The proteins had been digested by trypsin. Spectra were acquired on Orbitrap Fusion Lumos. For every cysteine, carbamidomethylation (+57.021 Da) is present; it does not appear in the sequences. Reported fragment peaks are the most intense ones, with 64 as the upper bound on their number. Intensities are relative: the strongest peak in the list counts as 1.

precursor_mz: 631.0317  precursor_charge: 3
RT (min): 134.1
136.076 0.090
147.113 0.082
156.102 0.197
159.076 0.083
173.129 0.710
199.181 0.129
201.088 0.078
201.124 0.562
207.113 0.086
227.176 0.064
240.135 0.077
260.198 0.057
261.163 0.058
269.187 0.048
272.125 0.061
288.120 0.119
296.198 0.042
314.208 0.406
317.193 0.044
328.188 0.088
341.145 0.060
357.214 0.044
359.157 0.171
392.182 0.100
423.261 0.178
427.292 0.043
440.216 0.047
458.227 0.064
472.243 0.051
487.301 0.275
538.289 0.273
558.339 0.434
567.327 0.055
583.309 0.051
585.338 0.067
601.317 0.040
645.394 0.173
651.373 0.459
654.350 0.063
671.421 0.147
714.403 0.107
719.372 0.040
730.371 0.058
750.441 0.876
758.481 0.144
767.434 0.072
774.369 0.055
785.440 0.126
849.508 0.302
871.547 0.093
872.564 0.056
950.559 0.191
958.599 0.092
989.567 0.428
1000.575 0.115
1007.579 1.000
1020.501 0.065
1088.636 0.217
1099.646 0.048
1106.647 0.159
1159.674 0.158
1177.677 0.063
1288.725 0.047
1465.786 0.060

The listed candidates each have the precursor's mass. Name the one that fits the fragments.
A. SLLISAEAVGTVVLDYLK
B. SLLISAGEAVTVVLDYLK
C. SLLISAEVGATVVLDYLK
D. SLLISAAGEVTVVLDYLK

A
Totals of matched b and y ions: 16 for A, 11 for B, 13 for C and 11 for D.

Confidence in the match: 99%
Annotated peaks:
147.11: y1
260.20: y2
423.26: y3
538.29: y4
651.37: y5
750.44: y6
849.51: y7
950.56: y8
1007.58: y9
1106.65: y10
1177.68: y11
201.12: b2
314.21: b3
427.29: b4
714.40: b7
785.44: b8
989.57: y9-H2O
1088.64: y10-H2O
1159.67: y11-H2O
1288.73: y12-H2O
296.20: b3-H2O
767.43: b8-H2O
173.13: a2
159.08: int. SA
199.18: int. LL-CO
201.09: int. AE
227.18: int. LL
272.13: int. AEA
288.12: int. SAE
328.19: int. VLD
357.21: int. VGTV
359.16: int. SAEA
392.18: int. LDY
136.08: immonium Y
Probably co-isolated: AYTAQIAVLSILSQIVAK (3+), giving y6 645.39, b7 719.37, y7 758.48, y9 958.60